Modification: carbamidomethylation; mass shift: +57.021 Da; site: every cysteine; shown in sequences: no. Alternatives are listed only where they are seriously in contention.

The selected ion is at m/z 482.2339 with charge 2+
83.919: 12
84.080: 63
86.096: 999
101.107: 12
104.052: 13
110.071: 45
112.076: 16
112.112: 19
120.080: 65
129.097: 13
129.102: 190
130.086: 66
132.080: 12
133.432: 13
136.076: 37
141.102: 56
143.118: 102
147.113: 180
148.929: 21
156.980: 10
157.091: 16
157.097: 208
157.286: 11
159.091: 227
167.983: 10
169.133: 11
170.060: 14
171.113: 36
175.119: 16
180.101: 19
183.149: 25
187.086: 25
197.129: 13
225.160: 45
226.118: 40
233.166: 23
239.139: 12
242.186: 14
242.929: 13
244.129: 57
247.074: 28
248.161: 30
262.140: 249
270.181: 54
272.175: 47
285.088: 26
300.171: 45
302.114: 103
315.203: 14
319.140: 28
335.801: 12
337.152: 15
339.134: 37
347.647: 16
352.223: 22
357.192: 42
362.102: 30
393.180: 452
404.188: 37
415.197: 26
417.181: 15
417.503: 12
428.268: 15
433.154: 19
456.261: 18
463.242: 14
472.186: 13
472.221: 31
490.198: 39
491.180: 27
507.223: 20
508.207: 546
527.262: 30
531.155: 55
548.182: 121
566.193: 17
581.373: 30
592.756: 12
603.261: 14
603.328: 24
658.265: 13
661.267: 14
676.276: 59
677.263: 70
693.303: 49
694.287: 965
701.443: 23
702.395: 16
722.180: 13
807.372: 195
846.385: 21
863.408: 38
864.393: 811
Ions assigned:
ion	m/z
y1	147.113
y2	262.140
y3	393.180
y4	508.207
y5	694.287
y5²⁺	347.647
y6	807.372
y6²⁺	404.188
y7	864.393
b2	157.097
b3	270.181
b4	456.261
y1-NH3	130.086
y2-H2O	244.129
y4-H2O	490.198
y4-NH3	491.180
y5-H2O	676.276
y5-NH3	677.263
y5-NH3²⁺	339.134
y7-H2O	846.385
a2	129.102
a3	242.186
a4	428.268
GI-CO internal	143.118
GI internal	171.113
N[Deamidated]M internal	247.074
IW-CO internal	272.175
IW internal	300.171
WN[Deamidated] internal	302.114
GIW internal	357.192
N[Deamidated]MD internal	362.102
IWN[Deamidated] internal	415.197
WN[Deamidated]M internal	433.154
GIWN[Deamidated] internal	472.221
WN[Deamidated]MD internal	548.182
immonium K-NH3	84.080
immonium L/I	86.096
immonium K	101.107
immonium M	104.052
immonium W	159.091
Proposed sequence: VGIWN[Deamidated]MDK [0.99]
Mods: deamidation on N5
Calculated mass: 962.4532 Da
Error: +0.1 ppm
Cleavages seen: 7 of 7
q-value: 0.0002
Residues the ladder does not order: none

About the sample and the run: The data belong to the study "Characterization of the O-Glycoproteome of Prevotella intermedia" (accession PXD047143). The material is from Prevotella intermedia ATCC 25611 = DSM 20706. Sample conditions: strain: ATCC 25611. enzyme=trypsin. The peptides were measured on Orbitrap Fusion Lumos.